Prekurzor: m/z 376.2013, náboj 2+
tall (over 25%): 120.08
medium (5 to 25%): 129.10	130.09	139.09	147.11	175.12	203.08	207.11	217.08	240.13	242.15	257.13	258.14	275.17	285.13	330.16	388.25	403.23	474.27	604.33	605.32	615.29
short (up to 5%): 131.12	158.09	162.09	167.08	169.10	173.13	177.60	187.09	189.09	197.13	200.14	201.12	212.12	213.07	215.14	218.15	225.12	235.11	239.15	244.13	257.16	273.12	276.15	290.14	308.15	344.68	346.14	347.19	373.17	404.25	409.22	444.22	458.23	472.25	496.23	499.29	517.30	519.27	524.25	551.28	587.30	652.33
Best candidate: VTDAFAK
Assignment confidence: 0.95
PTMs: none; Formula: C34H54N8O11; Calculated monoisotopic mass: 750.3912 Da; Error: -4.2 ppm; Backbone bonds with an ion: 4 of 6; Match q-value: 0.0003; Taxon: Mus musculus
Peaks accounted for: 120.08: immonium F, 129.10: y1-18, 130.09: y1-17, 147.11: y1, 173.13: a2, 200.14: y2-18, 201.12: b2, 218.15: y2, 551.28: y5, 652.33: y6

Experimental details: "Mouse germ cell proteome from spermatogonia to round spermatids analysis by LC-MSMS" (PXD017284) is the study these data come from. The sample was sourced from Mus musculus. Experimental condition: material: male germ cells; time: round spermatids; fraction: fraction 1. Proteolytic enzyme: trypsin. MS instrument: Q Exactive HF | fragmentation: HCD.